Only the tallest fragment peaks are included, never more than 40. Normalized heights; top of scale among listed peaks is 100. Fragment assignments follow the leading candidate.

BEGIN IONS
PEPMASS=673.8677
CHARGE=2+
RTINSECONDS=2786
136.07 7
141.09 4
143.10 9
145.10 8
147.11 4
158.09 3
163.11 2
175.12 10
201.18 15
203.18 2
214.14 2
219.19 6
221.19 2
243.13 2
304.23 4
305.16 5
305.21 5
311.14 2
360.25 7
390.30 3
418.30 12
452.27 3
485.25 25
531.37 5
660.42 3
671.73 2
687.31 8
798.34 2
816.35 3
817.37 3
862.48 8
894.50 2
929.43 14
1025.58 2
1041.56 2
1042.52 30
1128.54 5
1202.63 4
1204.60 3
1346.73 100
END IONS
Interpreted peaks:
m/z 175.12: y1 +R
m/z 485.25: y3 +YF
m/z 687.31: y5 +SD
m/z 816.35: y6 +E
m/z 929.43: y7 +L
m/z 418.30: b1 +[+304.2054]-L
m/z 531.37: b2 +L
m/z 660.42: b3 +E
m/z 862.48: b5 +SD
m/z 305.16: y2-17
m/z 798.34: y6-18
m/z 390.30: a1
m/z 1346.73: prec
m/z 136.07: Y immonium
Leading candidate: [+304.2054]-LLESDYFR
Confidence in the match: 99%
Modified residues: an iTRAQ 8-plex tag on the N-terminus; Elemental formula: C55[13C]7H95N14[15N]O18; Calculated monoisotopic mass: 1345.7185 Da; Precursor error: +1.8 ppm; Bond coverage: 5 of 7; Protein: ERO1-like protein alpha (ERO1A, Q96HE7); Residues: 68-75; Species: Homo sapiens; Residues whose order the peaks leave open: S4-D5, Y6-F7

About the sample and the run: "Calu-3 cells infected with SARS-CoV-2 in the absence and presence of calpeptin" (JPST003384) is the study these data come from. The sample was prepared from Homo sapiens. Conditions of this sample: strain: Calu-3; material: cells. Protease: trypsin. Analysis was carried out on TripleTOF 5600.